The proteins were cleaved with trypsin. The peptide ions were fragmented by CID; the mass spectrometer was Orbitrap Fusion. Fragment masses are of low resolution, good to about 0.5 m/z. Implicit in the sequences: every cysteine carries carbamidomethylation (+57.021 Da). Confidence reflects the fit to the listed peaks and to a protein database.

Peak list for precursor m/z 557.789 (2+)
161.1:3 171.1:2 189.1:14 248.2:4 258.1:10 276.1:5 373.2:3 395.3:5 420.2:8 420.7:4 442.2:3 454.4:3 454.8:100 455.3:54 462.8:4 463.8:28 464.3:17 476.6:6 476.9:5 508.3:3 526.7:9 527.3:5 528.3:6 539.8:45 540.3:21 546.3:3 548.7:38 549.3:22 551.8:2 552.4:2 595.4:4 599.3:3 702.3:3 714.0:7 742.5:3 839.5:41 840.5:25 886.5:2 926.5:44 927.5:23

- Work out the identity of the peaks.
  395.3: y_3 +FTK | 508.3: y_4 +L | 595.4: y_5 +S | 742.5: y_6 +F | 839.5: y_7 +P | 420.2: y_7²⁺ | 926.5: y_8 +S | 463.8: y_8²⁺ | 189.1: b_2 +TS | 276.1: b_3 +S | 373.2: b_4 +P | 454.8: y_8-H2O²⁺ | 171.1: b_2-H2O | 258.1: b_3-H2O | 702.3: b_7-H2O | 161.1: a_2 | 548.7: p-H2O²⁺ | 840.5: y_7 iso1 | 927.5: y_8 iso1

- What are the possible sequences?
  TSSPFSLFTK
Confidence: 0.99
Not ruled out: none